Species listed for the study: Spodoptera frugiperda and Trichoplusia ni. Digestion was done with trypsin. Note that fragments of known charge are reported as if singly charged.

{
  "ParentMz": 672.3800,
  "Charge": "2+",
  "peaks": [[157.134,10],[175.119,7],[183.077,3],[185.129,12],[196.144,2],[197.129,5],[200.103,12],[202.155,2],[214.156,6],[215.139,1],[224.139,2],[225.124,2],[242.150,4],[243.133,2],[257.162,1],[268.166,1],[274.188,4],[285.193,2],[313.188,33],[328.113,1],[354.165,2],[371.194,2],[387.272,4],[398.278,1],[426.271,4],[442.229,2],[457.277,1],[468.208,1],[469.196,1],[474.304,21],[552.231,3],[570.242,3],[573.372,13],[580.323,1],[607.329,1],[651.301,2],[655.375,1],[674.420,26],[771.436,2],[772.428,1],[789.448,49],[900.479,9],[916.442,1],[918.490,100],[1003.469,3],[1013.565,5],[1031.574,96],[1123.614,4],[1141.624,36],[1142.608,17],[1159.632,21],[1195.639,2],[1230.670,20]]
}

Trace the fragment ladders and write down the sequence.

Charge 2+ and m/z 672.3800 put the neutral mass of the precursor at 1342.745 Da.

y series, read from the C-terminus, beginning at water plus a proton (19.018):
y1 175.119: +156.101 = R
y2 274.188: +99.069 = V
y3 387.272: +113.084 = L/I
y4 474.304: +87.032 = S
y5 573.372: +99.068 = V
y6 674.420: +101.048 = T
y7 789.448: +115.028 = D
y8 918.490: +129.042 = E
y9 1031.574: +113.084 = L/I
y10 1159.632: +128.058 = Q
y11 1230.670: +71.038 = A
Between the last y ion and the whole peptide (MH+): 113.08 = L/I

In the b series, reading runs from the N-terminus and begins at a proton (1.007):
b2 185.129: +184.122 = tentatively A + L/I, order unknown
b3 313.188: +128.059 = Q
b4 426.271: +113.083 = L/I

The peptide IAQLEDTVSLVR is the match, with a theoretical mass of 1342.746 Da. The steps do not tell L from I, so the letters chosen there are not shown by the ladders.

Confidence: 99%
What each peak is: y1 = 175.119 | y2 = 274.188 | y3 = 387.272 | y4 = 474.304 | y5 = 573.372 | y6 = 674.420 | y7 = 789.448 | y8 = 918.490 | y9 = 1031.574 | y10 = 1159.632 | y10²⁺ = 580.323 | y11 = 1230.670 | b2 = 185.129 | b3 = 313.188 | b4 = 426.271 | y2-NH3 = 257.162 | y4-NH3 = 457.277 | y7-H2O = 771.436 | y7-NH3 = 772.428 | y8-H2O = 900.479 | y9-H2O = 1013.565 | y10-H2O = 1141.624 | y10-NH3 = 1142.608 | y11-NH3²⁺ = 607.329 | a2 = 157.134 | a3 = 285.193 | a4 = 398.278 | int(AQ) = 200.103 | int(QL-CO) = 214.156 | int(LE-CO) = 215.139 | int(LE-H2O) = 225.124 | int(QL) = 242.150 | int(LE) = 243.133 | int(QLE) = 371.194 | int(AQLE) = 442.229